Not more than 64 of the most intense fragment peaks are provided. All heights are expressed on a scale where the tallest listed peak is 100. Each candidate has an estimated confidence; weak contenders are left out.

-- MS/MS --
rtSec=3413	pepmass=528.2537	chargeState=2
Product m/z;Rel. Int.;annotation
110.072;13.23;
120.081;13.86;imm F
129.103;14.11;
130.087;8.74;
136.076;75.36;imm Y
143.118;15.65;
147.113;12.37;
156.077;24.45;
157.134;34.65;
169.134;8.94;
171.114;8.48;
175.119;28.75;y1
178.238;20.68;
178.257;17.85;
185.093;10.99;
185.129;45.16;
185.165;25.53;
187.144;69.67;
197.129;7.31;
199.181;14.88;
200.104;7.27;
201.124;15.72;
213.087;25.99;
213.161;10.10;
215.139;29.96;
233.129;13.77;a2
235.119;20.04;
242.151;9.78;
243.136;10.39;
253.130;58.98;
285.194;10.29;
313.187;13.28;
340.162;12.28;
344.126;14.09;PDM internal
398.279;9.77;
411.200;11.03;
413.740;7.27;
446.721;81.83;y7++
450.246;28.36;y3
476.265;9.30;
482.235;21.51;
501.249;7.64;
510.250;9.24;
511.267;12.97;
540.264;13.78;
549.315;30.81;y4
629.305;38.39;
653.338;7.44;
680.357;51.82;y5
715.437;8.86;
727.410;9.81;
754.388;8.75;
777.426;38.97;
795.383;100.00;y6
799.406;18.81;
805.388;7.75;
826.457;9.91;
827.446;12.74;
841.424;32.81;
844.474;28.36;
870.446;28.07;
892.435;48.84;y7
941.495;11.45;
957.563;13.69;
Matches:
  YPDMVFQR - 0.99
Chemical formula: C48H70N12O13S | Theoretical neutral mass: 1054.4906 Da | Explained intensity: 34% | Observed mass: 1054.493 Da

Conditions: The specimen is from Moorella thermoacetica ATCC 39073. Sample conditions: strain: ATCC 39073. Proteolytic enzyme: trypsin. For these measurements the instrument was Orbitrap Fusion Lumos and fragmentation was done by HCD.